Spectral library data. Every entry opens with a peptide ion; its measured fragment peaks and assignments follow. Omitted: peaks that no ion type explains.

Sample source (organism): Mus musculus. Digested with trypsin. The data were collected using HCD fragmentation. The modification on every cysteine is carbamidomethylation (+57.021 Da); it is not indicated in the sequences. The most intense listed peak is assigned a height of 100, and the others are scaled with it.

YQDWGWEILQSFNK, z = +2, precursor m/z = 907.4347
m/z 129.102 RelativeIntensity 23 id y1-H2O
m/z 136.076 RelativeIntensity 100 id imm Y
m/z 147.113 RelativeIntensity 19 id y1
m/z 159.092 RelativeIntensity 17 id imm W
m/z 244.094 RelativeIntensity 17 id internal QD
m/z 261.156 RelativeIntensity 18 id y2
m/z 275.103 RelativeIntensity 20 id b2-NH3
m/z 292.129 RelativeIntensity 32 id b2
m/z 407.157 RelativeIntensity 49 id b3
m/z 495.257 RelativeIntensity 25 id y4
m/z 623.317 RelativeIntensity 23 id y5
m/z 736.398 RelativeIntensity 34 id y6
m/z 849.473 RelativeIntensity 19 id y7
m/z 978.520 RelativeIntensity 24 id y8
m/z 1164.589 RelativeIntensity 16 id y9
m/z 1221.626 RelativeIntensity 36 id y10
m/z 1522.743 RelativeIntensity 24 id y12
Posterior probability: 0.99

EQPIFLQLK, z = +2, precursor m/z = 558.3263
m/z 84.045 RelativeIntensity 43 id imm E-H2O
m/z 84.081 RelativeIntensity 39 id imm K-NH3
m/z 86.097 RelativeIntensity 99 id imm L/I
m/z 102.055 RelativeIntensity 48 id a1
m/z 120.081 RelativeIntensity 42 id imm F
m/z 129.102 RelativeIntensity 34 id y1-H2O
m/z 130.086 RelativeIntensity 18 id y1-NH3
m/z 147.113 RelativeIntensity 33 id y1
m/z 183.149 RelativeIntensity 100 id internal PI-CO
m/z 211.144 RelativeIntensity 38 id internal PI
m/z 240.098 RelativeIntensity 80 id b2-H2O
m/z 241.080 RelativeIntensity 26 id b2-NH3
m/z 258.108 RelativeIntensity 38 id b2
m/z 260.197 RelativeIntensity 23 id y2
m/z 358.212 RelativeIntensity 26 id internal PIF
m/z 389.217 RelativeIntensity 23 id internal FLQ
m/z 429.776 RelativeIntensity 58 id y7^2
m/z 485.287 RelativeIntensity 29 id y8-NH3^2
m/z 501.340 RelativeIntensity 28 id y4
m/z 599.355 RelativeIntensity 28 id internal PIFLQ
m/z 648.409 RelativeIntensity 86 id y5
m/z 761.496 RelativeIntensity 18 id y6
m/z 858.545 RelativeIntensity 74 id y7
Posterior probability: 0.99